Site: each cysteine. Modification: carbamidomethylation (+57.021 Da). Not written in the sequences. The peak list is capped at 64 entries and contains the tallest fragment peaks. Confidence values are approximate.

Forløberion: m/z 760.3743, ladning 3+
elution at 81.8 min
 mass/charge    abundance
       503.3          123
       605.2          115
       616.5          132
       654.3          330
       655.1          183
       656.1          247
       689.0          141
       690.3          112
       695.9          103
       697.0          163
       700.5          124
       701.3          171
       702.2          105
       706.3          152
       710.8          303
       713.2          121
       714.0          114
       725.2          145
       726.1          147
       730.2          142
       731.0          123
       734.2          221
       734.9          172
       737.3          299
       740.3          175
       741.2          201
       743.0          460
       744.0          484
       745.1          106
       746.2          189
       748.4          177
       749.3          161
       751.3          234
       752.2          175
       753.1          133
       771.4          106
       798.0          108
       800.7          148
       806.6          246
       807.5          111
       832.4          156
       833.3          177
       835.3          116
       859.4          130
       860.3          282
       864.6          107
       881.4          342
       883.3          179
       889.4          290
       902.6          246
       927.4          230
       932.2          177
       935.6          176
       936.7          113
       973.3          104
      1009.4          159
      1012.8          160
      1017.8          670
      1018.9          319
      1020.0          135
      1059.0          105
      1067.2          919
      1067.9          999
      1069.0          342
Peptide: LPMFGCTDASQVLNELQEVK
ID confidence: probable, 90%
Not ruled out: -
Molecular formula: C98H159N25O33S2
Calculated monoisotopic mass: 2278.0974 Da
Mass error: +1.6 ppm
Backbone bonds with an ion: 7 of 19
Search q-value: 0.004
Observed mass: 2278.101 Da
Order not shown by the fragments: L1-C6, T7-V12, N14-E15, Q17-E18
Interpreted peaks: 503.3: y4; 616.5: y5; 654.3: b12 2+; 706.3: b6; 710.8: b13 2+; 832.4: b15 2+; 859.4: y7; 1017.8: b18 2+; 1067.2: b19 2+

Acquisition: The enzyme used for digestion was trypsin. Peptide fragmentation: CID. Fragment m/z values are accurate only to about 0.5.